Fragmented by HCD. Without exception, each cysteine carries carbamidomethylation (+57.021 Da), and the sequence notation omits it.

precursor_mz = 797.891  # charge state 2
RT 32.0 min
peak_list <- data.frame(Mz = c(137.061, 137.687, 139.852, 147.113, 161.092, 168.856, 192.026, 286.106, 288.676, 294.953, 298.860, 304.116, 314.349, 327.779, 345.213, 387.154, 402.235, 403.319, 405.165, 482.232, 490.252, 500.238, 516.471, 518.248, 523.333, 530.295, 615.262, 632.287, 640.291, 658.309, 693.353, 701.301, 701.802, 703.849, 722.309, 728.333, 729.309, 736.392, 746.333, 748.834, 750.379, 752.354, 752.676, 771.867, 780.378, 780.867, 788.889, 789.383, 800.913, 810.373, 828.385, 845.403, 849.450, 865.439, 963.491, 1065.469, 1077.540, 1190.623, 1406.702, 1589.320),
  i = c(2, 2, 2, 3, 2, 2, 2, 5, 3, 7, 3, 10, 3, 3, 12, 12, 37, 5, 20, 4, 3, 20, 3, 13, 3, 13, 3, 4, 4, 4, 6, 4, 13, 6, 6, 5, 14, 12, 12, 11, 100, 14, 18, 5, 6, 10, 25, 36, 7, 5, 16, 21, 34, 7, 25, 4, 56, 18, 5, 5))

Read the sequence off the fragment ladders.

For the precursor at m/z 797.891 in charge state 2+, the neutral mass is 1593.767 Da.

From the C-terminus, the y series, with water plus one proton (19.018) as its origin:
y1 147.113: +128.095 = K
y3 345.213: +198.100 = a gap, perhaps P + T
y4 402.235: +57.022 = G
y5 530.295: +128.060 = Q
y6 693.353: +163.058 = Y
y7 750.379: +57.026 = G
y8 849.450: +99.071 = V
y9 963.491: +114.041 = N
y10 1077.540: +114.049 = N
y11 1190.623: +113.083 = L/I
y13 1406.702: +216.079 = a gap, perhaps D + T, or E + S
MH+ minus the last y ion: 188.07 = a gap, perhaps G + M, or S + T

The b ions, taken from the N-terminus, build up from a proton (1.007):
b ion 304.116: +303.109 = a stretch of undetermined residues
b ion 405.165: +101.049 = T
b ion 518.248: +113.083 = L/I
b ion 632.287: +114.039 = N
b ion 746.333: +114.046 = N
b ion 845.403: +99.070 = V

Between the cleavages of b 304.116 and y 1406.702, by the precursor mass: 115.04 = D

That gives <gap 188.07>DTLNNVGYQG<gap 198.100>K; these steps do not settle the rest. Read L as L or I.

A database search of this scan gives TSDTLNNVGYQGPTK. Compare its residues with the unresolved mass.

Gap 188.07 -> TS (188.080)
Gap 198.100 -> PT (198.100)
Whole peptide: calculated 1593.763 Da, measured 1593.767.

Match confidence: 99%
Ions assigned:
m/z 147.113: y1
m/z 345.213: y3
m/z 402.235: y4
m/z 530.295: y5
m/z 693.353: y6
m/z 750.379: y7
m/z 849.450: y8
m/z 963.491: y9
m/z 1077.540: y10
m/z 1190.623: y11
m/z 1406.702: y13
m/z 703.849: y13++
m/z 304.116: b3
m/z 405.165: b4
m/z 518.248: b5
m/z 632.287: b6
m/z 746.333: b7
m/z 845.403: b8
m/z 286.106: b3-H2O
m/z 387.154: b4-H2O
m/z 500.238: b5-H2O
m/z 615.262: b6-NH3
m/z 728.333: b7-H2O
m/z 729.309: b7-NH3
m/z 828.385: b8-NH3
m/z 161.092: a2
m/z 490.252: a5
m/z 788.889: prec-H2O++
m/z 789.383: prec-NH3++